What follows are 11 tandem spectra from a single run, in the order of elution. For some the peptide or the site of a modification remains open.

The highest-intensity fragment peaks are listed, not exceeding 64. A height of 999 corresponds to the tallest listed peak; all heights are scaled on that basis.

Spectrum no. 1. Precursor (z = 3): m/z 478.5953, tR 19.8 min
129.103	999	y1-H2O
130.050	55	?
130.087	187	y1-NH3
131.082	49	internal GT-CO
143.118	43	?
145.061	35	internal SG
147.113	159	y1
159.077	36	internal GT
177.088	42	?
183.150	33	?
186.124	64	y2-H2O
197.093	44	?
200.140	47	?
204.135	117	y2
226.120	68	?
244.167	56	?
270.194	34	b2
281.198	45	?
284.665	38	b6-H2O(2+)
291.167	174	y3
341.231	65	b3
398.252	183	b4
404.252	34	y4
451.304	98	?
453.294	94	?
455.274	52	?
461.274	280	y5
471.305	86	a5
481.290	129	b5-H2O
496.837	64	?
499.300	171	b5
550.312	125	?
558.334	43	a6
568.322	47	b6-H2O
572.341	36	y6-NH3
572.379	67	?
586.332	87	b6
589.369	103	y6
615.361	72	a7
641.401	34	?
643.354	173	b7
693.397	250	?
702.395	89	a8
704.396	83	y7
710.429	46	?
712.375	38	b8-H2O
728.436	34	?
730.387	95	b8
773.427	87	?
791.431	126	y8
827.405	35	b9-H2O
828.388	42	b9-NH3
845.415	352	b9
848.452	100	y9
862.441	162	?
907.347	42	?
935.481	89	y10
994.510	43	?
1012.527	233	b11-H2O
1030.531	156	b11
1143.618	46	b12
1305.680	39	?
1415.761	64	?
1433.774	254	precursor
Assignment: RLAGTSGSDKGLSGK
Confidence: confident
Molecular formula: C58H104N20O22; Mass error: +0.5 ppm; Bonds covered: 13 of 14; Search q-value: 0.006; Neutral mass: 1432.764 Da

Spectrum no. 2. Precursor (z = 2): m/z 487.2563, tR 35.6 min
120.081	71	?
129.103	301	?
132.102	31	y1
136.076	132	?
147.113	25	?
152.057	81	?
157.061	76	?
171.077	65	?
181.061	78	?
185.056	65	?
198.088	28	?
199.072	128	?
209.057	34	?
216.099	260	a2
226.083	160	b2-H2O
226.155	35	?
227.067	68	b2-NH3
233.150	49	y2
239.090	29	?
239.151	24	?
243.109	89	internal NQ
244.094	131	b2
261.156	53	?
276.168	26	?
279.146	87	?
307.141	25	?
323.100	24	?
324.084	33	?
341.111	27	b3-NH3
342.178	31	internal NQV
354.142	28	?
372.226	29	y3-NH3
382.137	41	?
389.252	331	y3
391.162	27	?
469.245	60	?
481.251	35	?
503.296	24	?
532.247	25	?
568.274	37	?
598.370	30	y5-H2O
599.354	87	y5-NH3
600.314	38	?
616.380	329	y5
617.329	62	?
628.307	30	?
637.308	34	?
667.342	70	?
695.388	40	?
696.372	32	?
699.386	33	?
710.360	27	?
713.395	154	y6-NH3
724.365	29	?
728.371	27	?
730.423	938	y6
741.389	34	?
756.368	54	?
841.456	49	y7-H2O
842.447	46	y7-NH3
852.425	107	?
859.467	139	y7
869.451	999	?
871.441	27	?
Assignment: NENQVRTL
Confidence: confident
Molecular formula: C39H68N14O15; Mass error: -0.8 ppm; Bonds covered: 6 of 7; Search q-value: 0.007; Neutral mass: 972.498 Da

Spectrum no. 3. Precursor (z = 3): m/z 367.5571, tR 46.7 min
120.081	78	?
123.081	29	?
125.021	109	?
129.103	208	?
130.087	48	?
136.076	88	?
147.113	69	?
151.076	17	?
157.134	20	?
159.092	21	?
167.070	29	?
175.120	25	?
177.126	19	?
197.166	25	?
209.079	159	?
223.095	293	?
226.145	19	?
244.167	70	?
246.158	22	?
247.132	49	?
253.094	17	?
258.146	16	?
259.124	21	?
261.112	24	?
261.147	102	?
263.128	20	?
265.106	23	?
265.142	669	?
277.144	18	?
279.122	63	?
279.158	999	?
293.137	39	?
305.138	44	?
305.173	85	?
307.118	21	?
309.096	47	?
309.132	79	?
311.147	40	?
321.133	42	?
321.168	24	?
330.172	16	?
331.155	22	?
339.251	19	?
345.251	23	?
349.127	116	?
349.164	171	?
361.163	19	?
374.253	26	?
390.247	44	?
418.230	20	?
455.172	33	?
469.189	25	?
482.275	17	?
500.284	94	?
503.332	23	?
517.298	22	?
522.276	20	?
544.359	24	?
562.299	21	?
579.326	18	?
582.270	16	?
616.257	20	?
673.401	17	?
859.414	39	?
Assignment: no confident match
Neutral mass: 1099.649 Da

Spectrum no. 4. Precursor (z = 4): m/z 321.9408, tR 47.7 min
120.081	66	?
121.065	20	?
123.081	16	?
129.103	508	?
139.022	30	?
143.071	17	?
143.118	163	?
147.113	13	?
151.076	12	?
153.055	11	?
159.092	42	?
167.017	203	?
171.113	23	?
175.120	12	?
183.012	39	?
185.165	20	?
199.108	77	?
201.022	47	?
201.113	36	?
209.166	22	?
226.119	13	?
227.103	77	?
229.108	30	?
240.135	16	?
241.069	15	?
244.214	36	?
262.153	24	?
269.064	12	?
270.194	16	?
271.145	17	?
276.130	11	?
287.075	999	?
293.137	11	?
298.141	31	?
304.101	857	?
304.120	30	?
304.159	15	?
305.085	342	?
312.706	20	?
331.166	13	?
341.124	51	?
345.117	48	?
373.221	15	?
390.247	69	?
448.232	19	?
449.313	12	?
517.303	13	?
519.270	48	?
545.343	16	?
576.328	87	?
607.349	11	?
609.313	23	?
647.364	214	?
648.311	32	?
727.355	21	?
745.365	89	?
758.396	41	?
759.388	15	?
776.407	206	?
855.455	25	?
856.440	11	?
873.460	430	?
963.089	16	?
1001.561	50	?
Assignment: no reliable match
Neutral mass: 1283.734 Da

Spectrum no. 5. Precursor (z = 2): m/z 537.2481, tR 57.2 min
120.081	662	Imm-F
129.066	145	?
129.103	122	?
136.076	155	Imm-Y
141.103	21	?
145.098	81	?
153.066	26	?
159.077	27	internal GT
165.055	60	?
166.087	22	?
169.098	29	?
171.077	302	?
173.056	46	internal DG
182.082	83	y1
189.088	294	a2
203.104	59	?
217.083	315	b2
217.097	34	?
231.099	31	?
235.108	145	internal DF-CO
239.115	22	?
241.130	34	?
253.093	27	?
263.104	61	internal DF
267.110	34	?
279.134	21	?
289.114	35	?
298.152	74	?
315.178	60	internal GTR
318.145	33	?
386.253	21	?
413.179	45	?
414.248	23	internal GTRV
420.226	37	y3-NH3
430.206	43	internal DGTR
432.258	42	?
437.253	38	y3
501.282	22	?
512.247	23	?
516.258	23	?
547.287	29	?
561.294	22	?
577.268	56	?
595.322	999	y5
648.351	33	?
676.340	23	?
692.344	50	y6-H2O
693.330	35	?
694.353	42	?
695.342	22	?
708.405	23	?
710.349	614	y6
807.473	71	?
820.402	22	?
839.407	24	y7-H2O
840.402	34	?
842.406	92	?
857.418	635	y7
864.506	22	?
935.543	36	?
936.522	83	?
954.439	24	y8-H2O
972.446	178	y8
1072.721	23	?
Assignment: TDFDGTRVY
Confidence: confident
Molecular formula: C47H68N12O17; Mass error: -0.8 ppm; Bonds covered: 6 of 8; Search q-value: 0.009; Neutral mass: 1072.482 Da

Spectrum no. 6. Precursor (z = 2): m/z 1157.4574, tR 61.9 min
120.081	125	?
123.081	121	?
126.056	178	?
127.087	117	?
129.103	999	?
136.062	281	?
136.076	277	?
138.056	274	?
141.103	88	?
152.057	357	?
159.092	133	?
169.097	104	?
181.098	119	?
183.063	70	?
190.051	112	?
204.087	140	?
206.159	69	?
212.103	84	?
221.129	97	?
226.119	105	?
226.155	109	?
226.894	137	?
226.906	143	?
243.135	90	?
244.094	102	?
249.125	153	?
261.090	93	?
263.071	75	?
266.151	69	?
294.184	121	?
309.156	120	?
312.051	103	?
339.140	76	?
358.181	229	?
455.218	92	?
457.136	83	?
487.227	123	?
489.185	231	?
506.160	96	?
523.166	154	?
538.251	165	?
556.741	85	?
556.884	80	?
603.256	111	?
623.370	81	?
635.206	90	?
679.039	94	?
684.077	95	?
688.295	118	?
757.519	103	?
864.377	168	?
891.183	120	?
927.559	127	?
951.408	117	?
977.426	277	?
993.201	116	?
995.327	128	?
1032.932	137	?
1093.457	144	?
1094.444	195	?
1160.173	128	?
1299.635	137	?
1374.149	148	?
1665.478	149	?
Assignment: unassigned
Neutral mass: 2312.900 Da

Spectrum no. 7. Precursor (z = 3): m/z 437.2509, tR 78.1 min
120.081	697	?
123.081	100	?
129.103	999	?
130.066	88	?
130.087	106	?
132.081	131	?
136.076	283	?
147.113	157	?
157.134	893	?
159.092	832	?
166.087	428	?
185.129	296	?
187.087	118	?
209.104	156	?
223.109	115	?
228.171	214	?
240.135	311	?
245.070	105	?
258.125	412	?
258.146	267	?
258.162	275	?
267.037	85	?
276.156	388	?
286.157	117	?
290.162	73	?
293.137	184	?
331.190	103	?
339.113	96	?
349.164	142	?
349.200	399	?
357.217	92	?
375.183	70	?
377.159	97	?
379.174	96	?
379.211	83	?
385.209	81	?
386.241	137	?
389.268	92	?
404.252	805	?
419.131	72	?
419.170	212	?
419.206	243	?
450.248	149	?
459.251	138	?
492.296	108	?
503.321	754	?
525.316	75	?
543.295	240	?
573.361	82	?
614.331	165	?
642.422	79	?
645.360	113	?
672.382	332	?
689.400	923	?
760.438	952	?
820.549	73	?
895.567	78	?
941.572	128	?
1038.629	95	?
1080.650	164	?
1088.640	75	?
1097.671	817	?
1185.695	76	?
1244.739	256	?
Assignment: unidentified
Neutral mass: 1308.731 Da

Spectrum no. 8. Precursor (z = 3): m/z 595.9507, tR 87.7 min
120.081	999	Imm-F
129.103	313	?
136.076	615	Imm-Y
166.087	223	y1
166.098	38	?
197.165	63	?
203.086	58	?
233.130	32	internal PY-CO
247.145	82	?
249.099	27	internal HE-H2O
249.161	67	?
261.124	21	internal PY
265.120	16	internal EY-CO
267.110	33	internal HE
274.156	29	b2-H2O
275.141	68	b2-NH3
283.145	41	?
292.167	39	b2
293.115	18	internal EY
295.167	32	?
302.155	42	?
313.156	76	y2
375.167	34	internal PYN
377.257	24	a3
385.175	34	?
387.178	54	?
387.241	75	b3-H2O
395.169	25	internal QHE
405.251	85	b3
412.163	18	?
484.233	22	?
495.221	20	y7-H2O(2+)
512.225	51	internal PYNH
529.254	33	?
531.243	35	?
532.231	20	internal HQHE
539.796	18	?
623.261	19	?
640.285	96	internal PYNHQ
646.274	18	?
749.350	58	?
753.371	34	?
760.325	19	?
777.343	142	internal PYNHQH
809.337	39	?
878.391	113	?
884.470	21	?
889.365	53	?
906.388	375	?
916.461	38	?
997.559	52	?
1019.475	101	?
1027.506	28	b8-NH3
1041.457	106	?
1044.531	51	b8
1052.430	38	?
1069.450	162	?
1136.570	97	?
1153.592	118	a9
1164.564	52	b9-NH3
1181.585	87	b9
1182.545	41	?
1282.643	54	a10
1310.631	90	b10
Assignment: KYLPYNHQHEYFF
Confidence: confident
Molecular formula: C88H112N20O21; Mass error: -0.5 ppm; Bonds covered: 7 of 12; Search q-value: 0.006; Neutral mass: 1784.830 Da

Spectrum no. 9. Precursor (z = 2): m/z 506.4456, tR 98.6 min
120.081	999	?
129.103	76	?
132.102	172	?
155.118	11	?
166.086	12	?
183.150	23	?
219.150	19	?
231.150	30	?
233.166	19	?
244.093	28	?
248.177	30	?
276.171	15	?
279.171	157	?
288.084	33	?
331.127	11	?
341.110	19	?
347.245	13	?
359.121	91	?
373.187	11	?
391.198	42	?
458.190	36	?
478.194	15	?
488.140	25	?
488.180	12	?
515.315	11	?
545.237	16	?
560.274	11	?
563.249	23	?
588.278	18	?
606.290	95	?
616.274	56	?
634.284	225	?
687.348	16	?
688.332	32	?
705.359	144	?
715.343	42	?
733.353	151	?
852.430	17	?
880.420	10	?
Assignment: no confident match
Neutral mass: 1010.877 Da

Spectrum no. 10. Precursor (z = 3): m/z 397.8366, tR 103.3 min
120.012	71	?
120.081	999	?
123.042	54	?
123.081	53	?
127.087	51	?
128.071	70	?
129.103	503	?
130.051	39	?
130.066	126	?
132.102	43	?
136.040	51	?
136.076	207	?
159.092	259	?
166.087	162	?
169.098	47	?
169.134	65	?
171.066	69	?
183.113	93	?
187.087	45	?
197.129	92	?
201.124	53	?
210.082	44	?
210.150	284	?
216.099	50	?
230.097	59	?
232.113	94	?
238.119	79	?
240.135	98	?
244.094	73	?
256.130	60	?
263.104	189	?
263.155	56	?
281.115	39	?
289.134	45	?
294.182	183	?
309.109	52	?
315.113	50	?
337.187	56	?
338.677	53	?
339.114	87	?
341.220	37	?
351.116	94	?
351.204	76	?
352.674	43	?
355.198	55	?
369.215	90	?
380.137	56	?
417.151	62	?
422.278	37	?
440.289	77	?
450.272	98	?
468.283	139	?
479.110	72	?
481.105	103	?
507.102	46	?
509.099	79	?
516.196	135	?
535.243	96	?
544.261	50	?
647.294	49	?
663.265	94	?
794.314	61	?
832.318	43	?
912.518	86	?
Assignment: no peptide assigned
Neutral mass: 1190.488 Da

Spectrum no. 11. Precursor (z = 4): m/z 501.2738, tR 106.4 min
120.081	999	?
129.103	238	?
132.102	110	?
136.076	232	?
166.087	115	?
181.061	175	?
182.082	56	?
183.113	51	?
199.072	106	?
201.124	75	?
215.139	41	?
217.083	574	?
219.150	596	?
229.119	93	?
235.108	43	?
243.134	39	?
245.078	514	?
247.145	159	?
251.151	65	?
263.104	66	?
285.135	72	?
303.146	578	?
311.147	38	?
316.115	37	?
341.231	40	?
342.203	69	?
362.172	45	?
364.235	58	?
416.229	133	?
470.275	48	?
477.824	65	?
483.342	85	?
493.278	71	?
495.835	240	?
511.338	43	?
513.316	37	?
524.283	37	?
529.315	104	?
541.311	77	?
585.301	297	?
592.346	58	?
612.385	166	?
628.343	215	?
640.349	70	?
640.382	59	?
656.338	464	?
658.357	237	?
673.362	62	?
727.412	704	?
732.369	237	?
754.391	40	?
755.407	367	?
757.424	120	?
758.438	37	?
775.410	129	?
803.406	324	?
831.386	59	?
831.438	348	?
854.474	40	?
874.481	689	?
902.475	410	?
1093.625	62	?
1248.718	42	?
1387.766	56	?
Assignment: no reliable match
Neutral mass: 2001.066 Da

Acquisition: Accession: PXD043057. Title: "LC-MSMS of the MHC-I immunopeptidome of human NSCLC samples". Source organism: Homo sapiens. Sample conditions: material: lung tumor tissue; clinical group: non-small cell lung carcinoma; extract: MHC class I immunoprecipitation (W6/32), eluted peptides. The peptides went into the measurement without being digested by a protease. The mass spectrometer was orbitrap.